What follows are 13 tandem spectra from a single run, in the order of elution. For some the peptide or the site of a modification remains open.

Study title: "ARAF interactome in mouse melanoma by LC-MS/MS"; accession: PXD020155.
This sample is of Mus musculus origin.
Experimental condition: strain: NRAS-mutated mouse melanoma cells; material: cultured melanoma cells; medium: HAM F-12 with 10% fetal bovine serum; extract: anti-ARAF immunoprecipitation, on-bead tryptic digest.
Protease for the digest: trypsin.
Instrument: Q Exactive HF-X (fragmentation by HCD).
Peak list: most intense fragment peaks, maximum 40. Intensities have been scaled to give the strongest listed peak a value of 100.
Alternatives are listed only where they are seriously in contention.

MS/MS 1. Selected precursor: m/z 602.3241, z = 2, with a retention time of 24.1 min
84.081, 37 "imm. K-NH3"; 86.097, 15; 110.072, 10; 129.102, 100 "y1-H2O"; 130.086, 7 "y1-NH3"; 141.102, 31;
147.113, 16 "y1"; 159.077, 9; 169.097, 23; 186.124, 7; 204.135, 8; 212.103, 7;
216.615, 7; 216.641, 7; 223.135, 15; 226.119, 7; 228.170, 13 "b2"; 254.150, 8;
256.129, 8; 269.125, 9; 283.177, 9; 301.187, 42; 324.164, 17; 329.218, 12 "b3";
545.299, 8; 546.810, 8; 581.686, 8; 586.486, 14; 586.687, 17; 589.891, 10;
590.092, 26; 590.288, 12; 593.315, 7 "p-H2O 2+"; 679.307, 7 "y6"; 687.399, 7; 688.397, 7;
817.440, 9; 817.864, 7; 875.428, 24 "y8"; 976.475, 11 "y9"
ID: VKTPVMNSEAK [0.90]
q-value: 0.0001
Precursor neutral mass: 1202.634 Da
Order not fixed by the main ion series: V1-K2, P4-V5, M6-A10

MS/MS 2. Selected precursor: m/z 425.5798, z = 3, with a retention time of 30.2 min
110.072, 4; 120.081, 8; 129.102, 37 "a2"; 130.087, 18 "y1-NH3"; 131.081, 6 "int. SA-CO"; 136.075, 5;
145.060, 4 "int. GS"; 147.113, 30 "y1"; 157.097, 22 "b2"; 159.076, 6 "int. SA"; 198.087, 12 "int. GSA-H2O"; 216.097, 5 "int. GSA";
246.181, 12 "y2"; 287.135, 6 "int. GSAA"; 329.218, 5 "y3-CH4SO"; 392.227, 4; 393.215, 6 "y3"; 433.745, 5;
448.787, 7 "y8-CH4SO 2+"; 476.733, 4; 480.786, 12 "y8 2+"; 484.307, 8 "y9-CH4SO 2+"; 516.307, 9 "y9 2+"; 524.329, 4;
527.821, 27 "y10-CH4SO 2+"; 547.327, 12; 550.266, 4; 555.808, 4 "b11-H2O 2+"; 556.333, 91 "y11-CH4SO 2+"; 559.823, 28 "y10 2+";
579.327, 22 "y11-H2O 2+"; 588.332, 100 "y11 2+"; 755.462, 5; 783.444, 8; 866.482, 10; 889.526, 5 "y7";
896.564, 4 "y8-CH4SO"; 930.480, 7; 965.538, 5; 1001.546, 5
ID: VGSAALRVQM(+15.99)VK [0.99]
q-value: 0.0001
Precursor neutral mass: 1273.718 Da
Order not fixed by the main ion series: L6-Q9

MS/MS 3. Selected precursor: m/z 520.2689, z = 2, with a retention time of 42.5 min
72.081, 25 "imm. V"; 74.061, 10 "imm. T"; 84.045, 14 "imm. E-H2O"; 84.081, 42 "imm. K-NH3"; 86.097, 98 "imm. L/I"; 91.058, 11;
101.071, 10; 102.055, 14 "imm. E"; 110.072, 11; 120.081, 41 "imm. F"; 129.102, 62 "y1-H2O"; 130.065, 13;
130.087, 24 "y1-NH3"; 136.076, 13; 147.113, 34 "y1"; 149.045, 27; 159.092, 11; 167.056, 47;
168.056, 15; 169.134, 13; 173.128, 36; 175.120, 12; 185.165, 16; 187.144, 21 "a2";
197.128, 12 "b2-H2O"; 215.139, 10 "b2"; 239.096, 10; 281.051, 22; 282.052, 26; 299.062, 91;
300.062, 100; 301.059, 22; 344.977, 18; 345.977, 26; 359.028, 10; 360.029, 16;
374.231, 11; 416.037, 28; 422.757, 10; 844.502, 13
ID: LTDSFTEVK [0.90]
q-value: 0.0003
Precursor neutral mass: 1038.523 Da
Order not fixed by the main ion series: L1-T2, D3-V8

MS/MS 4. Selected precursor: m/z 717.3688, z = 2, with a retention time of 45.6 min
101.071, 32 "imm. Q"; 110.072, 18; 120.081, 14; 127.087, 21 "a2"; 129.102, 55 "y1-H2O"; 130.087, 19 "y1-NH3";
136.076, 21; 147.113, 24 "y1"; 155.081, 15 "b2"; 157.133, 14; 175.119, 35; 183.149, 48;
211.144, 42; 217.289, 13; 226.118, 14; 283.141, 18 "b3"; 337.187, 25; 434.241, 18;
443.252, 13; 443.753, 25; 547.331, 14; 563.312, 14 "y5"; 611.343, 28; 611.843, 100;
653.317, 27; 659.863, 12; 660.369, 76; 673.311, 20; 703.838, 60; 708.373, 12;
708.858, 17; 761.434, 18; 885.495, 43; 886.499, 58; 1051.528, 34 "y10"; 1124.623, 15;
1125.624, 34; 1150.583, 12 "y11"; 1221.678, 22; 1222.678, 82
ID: GPQVSSSLNLDTSK as its M+1 isotope [0.75]
Precursor neutral mass: 1432.723 Da (M+1 peak)

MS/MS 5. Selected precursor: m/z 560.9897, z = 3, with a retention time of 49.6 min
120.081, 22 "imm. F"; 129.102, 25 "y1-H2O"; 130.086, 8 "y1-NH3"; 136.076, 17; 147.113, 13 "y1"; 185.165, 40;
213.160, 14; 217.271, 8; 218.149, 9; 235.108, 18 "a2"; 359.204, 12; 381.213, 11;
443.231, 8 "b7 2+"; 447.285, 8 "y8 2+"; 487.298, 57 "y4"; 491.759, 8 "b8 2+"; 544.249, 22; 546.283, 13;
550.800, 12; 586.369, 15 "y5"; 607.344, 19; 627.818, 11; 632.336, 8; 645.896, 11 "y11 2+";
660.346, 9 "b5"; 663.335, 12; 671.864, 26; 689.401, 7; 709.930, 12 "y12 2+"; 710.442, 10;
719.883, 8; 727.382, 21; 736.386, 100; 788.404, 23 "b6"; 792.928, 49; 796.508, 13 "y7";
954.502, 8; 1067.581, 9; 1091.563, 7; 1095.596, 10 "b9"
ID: DFQLRQPPLVPSRK [0.99]
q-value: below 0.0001
Precursor neutral mass: 1679.947 Da
Order not fixed by the main ion series: D1-F2, L4-R5, P11-R13

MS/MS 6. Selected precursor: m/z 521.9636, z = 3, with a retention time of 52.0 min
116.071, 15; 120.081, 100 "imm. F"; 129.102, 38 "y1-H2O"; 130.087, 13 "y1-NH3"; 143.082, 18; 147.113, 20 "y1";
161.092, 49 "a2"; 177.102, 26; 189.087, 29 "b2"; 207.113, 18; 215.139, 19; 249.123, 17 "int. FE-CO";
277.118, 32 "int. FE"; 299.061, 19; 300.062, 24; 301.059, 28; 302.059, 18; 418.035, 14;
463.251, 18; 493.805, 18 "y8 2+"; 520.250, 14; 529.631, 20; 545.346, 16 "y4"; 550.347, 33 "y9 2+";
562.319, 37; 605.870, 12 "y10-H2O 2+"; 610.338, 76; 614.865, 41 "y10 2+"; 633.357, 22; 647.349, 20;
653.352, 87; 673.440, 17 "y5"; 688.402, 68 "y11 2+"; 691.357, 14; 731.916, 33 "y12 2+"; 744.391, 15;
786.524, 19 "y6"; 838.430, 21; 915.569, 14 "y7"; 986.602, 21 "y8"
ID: TSFEIAELKERLK [0.99]
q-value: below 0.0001
Precursor neutral mass: 1562.869 Da
Order not fixed by the main ion series: E10-L12

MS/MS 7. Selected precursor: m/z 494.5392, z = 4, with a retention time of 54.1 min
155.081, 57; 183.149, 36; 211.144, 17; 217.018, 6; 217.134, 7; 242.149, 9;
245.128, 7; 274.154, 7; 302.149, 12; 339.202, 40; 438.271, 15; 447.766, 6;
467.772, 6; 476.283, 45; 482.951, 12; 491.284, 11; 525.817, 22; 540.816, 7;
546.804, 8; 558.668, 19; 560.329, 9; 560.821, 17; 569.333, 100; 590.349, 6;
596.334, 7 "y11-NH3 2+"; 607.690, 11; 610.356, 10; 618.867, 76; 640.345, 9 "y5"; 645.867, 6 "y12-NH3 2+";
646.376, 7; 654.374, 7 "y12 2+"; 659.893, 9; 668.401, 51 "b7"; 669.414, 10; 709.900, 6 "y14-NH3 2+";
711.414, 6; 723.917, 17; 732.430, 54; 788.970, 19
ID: LLAEIGAVTLVSAPRPDPR [0.60]
Precursor neutral mass: 1974.128 Da

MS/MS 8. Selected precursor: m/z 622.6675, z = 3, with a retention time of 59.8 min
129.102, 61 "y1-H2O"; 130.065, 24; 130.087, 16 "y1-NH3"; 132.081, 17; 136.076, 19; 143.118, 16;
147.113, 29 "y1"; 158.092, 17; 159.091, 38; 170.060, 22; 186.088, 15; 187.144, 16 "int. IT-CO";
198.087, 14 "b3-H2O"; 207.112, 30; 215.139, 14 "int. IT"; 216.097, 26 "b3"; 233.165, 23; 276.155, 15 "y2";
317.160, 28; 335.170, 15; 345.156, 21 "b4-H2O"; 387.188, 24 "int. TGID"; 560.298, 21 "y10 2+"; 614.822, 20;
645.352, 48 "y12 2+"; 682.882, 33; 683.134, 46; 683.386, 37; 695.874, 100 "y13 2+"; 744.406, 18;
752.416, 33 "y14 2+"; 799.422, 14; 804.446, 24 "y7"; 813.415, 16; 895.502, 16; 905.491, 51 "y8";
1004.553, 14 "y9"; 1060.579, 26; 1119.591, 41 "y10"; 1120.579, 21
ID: AGSFITGIDVTSKEAIEK [0.99]
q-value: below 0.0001
Precursor neutral mass: 1864.981 Da
Order not fixed by the main ion series: A1-S3, G7-I8, S12-I16

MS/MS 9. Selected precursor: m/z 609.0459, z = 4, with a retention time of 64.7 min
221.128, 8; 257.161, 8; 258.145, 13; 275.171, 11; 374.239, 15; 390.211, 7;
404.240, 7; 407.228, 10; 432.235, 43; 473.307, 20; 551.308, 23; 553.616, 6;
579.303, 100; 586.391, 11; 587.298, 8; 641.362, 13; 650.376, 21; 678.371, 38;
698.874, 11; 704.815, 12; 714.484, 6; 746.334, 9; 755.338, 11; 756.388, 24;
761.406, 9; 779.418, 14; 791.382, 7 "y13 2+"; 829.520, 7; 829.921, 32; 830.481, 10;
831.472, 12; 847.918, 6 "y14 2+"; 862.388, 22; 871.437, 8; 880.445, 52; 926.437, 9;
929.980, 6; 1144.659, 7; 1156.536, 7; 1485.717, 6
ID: SDFFELLSNHHLDSQSRWSK [0.60]
Precursor neutral mass: 2432.154 Da

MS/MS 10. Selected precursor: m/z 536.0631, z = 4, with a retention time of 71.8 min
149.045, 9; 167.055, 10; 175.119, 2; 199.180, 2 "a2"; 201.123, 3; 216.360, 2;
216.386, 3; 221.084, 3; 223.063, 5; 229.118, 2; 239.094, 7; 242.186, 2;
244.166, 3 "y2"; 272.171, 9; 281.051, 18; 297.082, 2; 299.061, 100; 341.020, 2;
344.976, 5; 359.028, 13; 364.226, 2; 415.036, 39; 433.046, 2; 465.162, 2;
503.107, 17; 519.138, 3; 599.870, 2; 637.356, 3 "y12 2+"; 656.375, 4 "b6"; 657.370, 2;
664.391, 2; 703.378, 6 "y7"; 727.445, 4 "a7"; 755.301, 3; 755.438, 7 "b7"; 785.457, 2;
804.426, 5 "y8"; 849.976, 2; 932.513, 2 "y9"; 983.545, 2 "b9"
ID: ILREGSVLDILKTPGFASPK [0.90]
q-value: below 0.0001
Precursor neutral mass: 2140.223 Da
Order not fixed by the main ion series: I1-S6, P14-S18, P19-K20

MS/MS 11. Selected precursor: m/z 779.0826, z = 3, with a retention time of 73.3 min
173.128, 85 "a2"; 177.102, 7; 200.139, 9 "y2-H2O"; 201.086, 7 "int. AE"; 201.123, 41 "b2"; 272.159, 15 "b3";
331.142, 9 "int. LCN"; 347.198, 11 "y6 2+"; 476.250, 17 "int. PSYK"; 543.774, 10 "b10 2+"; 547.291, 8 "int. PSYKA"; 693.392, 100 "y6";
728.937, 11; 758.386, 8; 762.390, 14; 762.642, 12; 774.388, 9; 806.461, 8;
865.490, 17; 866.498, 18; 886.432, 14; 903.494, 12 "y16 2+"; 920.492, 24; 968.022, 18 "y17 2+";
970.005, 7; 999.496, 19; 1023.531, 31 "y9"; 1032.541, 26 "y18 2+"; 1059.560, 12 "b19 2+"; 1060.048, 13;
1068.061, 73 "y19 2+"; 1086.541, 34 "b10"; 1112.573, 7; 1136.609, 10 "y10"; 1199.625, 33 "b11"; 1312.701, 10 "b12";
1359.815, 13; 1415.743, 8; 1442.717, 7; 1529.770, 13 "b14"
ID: SLAEEALRTDILCNLPSYKAK [0.99]
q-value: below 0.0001
Precursor neutral mass: 2334.226 Da
Order not fixed by the main ion series: S1-L2, A6-D10, C13-N14, P16-K19, A20-K21

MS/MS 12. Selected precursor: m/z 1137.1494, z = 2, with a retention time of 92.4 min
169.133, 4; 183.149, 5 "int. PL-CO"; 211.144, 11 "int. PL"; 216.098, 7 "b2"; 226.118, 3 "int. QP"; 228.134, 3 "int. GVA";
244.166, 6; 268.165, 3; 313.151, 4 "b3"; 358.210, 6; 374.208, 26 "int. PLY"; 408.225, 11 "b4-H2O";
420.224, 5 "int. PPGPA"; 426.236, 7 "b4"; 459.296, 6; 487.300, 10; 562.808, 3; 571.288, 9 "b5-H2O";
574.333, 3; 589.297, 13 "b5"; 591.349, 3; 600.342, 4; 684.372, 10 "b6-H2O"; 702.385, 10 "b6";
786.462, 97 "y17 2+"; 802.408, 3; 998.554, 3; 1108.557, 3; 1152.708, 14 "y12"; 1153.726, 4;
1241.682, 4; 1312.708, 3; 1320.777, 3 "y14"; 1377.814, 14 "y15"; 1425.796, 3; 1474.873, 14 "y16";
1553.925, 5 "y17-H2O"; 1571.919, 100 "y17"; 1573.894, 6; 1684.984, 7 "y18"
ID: SQPLYLPPGPAPPSALLSGVALK [0.90]
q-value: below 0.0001
Precursor neutral mass: 2272.284 Da
Order not fixed by the main ion series: S1-Q2, P10-A11, P12-K23

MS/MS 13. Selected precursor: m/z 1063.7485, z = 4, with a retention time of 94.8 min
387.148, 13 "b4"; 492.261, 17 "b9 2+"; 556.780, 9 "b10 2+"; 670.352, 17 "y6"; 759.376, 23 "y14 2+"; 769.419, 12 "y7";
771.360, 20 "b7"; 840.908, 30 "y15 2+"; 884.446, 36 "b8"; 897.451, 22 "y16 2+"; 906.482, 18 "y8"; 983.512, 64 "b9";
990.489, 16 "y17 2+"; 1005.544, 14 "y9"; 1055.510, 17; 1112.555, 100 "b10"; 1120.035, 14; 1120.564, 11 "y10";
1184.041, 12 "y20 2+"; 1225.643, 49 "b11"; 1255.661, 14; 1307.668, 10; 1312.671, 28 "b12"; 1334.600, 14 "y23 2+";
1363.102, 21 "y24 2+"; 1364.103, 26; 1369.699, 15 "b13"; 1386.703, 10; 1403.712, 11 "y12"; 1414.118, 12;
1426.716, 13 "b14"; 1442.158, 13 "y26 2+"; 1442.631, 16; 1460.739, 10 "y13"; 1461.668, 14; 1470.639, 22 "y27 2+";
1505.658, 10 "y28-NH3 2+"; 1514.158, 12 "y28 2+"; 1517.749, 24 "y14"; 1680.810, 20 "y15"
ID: (+42.01)-SAGEVERLVELSGGTGGDEEEEWLYGGPWDVHVHSDLAK [0.99]
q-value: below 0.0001
Precursor neutral mass: 4250.965 Da
Order not fixed by the main ion series: S1-E4, V5-R7, G17-E19, P28-W29, H34-K39